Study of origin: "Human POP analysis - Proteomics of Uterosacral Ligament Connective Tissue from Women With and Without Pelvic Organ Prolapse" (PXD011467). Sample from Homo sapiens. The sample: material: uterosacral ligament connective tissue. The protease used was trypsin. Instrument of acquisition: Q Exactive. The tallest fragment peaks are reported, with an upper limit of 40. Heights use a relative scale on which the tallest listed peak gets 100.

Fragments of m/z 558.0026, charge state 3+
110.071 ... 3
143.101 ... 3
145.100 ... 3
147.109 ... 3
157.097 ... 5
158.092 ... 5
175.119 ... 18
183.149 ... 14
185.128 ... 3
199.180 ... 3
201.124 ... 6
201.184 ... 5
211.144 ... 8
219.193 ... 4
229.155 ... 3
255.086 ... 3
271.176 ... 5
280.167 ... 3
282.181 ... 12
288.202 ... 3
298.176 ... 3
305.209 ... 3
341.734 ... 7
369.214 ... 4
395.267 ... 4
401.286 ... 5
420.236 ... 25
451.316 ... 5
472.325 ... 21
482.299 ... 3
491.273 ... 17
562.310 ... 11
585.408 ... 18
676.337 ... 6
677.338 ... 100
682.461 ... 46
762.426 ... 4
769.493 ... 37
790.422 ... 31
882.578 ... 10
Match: [iTRAQ8plex]-DAADLLSPLALLR
Assignment confidence: 0.99
Next best: none in contention
Molecular formula: C68[13C]7H130N19[15N]O22; Bond coverage: 12 of 12; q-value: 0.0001; Organism: Homo sapiens; Stretches of unproven order: none
Peak labels:
y(1)-NH3 158.092
y(1) 175.119
internal PL-CO 183.149
internal LA 185.128
internal LS 201.124
internal PL 211.144
y(2)-NH3 271.176
internal LSP-H2O 280.167
internal PLA 282.181
y(2) 288.202
internal LSP 298.176
y(6)(2+) 341.734
internal SPLA 369.214
internal PLAL 395.267
y(3) 401.286
b(1) 420.236
y(4) 472.325
b(2) 491.273
b(3) 562.310
y(5) 585.408
b(4) 677.338
y(6) 682.461
a(5) 762.426
y(7) 769.493
b(5) 790.422
y(8) 882.578